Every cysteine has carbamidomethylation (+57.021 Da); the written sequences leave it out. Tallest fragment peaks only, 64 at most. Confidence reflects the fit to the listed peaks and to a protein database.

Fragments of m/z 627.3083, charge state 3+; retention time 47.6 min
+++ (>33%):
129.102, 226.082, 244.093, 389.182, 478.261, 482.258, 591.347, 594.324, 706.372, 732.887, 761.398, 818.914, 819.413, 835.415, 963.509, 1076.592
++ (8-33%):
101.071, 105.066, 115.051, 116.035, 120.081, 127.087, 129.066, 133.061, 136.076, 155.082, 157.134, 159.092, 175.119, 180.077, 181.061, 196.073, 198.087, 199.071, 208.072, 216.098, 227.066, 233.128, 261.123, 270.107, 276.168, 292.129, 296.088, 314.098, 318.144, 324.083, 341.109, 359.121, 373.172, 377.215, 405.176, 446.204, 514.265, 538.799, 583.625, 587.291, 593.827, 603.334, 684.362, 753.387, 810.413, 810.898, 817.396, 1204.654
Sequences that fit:
1. (fo)-SQDGPYQIKEDITTTR	more likely than not
2. S(fo)QDGPYQIKEDITTTR	less likely
Localization is not certain.
Measured neutral mass: 1878.903 Da
What each peak is (first sequence):
101.071	immonium Q
116.035	b1+
127.087	internal GP-CO
136.076	immonium Y
155.082	internal GP
175.119	y1+
216.098	a2+
226.082	b2-H2O+
227.066	b2-NH3+
233.128	internal PY-CO
244.093	b2+
261.123	internal PY
270.107	internal DGP
276.168	y2+
292.129	internal YQ
318.144	internal GPY
341.109	b3-H2O+
359.121	b3+
373.172	internal KED
377.215	y3+
389.182	internal PYQ
446.204	internal GPYQ
478.261	y4+
482.258	y8++
538.799	y9++
591.347	y5+
593.827	y10-H2O++
684.362	y11++
706.372	y6+
732.887	y12++
761.398	y13++
818.914	y14++
819.413	y14++ 13C
835.415	y7+
963.509	y8+
1076.592	y9+
1204.654	y10+

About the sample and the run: The study's record names Mus musculus and Rattus norvegicus. Sample details: genotype: T178B knockdown (shRNA); treatment: affinity purification with anti-PTPRS; method: Q Exactive HF-X, HCD top25. Digestion was done with trypsin.